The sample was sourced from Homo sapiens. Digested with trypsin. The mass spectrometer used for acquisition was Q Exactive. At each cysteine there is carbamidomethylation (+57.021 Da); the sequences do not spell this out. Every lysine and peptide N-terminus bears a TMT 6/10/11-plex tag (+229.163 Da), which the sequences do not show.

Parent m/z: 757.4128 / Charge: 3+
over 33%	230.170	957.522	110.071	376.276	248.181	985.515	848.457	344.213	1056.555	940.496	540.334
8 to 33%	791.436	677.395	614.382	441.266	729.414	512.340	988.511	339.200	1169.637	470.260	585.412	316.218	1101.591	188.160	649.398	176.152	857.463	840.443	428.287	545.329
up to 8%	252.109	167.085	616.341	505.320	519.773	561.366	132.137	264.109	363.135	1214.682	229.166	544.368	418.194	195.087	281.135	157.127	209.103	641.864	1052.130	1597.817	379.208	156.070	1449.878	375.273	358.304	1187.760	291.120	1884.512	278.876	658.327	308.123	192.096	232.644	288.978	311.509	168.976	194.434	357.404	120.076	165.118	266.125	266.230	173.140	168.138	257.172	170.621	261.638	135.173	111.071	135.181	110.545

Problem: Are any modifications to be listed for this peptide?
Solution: No modifications to list.

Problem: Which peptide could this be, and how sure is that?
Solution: NPVHNGHALLMQDTHK, confident, 99%

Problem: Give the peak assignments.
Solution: y1 = 376.276; y2++ = 257.172; y3 = 614.382; y4 = 729.414; y5 = 857.463; y6 = 988.511; y7 = 1101.591; y8 = 1214.682; b1 = 344.213; b2 = 441.266; b3 = 540.334; b4 = 677.395; b4++ = 339.200; b5 = 791.436; b6 = 848.457; b7 = 985.515; b8 = 1056.555; b9 = 1169.637; b10++ = 641.864; y5-NH3 = 840.443; b8-H2O++ = 519.773; a1 = 316.218; a3 = 512.340; a4 = 649.398; a7 = 957.522; internal GH = 195.087; internal HA = 209.103; internal HN = 252.109; internal GHA = 266.125; internal GHAL = 379.208; H immonium = 110.071; intact tag = 230.170

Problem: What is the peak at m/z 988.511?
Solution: m/z 988.511 corresponds to y6, i.e. the last 6 residues (MQDTHK), charge 1+.

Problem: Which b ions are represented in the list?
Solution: b1, b2, b3, b4, b5, b6, b7, b8, b9 and b10.

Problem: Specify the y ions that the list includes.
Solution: y1, y2, y3, y4, y5, y6, y7 and y8.